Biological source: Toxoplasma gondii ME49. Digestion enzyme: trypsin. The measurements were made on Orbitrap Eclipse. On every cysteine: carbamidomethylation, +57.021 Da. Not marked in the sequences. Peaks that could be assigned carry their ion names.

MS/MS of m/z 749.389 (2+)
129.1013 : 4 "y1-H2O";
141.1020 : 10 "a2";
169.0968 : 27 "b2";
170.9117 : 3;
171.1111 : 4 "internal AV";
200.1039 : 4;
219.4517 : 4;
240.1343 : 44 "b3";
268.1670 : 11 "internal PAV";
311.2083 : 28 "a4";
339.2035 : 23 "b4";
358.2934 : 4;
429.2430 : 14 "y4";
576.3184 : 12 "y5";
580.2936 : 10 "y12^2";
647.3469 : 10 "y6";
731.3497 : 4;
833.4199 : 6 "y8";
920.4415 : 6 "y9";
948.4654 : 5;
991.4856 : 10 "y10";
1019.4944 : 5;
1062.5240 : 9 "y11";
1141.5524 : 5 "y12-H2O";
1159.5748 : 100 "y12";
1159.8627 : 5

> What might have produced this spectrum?
APAVPAASGEAFGPQK
Match confidence: secure
Also possible: nothing close

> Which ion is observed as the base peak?
At m/z 1159.5748: y12, corresponding to the last 12 residues (PAASGEAFGPQK), charge 1+.

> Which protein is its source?
Apicomplexan specific, related protein (TGME49_223790, S8G5H2), residues 830 to 845.

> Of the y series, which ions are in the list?
y4, y5, y6, y8, y9, y10, y11 and y12.

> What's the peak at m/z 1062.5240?
mz=1062.5240; ion=y11; description=the last 11 residues (AASGEAFGPQK), charge 1+